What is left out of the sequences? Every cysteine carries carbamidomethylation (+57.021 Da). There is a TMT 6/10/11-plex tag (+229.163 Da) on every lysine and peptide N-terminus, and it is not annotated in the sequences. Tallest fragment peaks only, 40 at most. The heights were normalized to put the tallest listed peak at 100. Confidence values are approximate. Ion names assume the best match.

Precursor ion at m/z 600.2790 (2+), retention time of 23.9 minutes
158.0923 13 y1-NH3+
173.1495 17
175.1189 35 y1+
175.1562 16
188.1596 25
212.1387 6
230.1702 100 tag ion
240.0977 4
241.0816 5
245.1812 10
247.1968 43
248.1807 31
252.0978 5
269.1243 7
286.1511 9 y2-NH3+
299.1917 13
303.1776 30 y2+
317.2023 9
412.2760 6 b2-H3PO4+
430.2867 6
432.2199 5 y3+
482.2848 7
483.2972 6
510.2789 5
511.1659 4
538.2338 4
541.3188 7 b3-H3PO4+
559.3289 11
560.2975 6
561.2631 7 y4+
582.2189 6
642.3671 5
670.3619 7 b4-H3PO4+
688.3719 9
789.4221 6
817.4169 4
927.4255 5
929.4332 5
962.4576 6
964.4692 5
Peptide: S(ph)LEEEQR - high
Formula: C43[13C]4H80N12[15N]O21P
Calculated monoisotopic mass: 1198.5434 Da
Precursor mass error: +0.0 ppm
Explained intensity: 43%
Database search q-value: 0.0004
Observed mass: 1198.543 Da

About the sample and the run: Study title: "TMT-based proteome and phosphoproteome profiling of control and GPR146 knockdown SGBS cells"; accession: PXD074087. Sampled organism(s): Homo sapiens. Conditions of this sample: strain: SGBS; material: preadipocyte cells; extract: TiO2-enriched phosphopeptides; multiplexed conditions: control and GPR146 knockdown, 3 replicates each. Protease: trypsin. For these measurements the instrument was Orbitrap Fusion Lumos and fragmentation was done by HCD.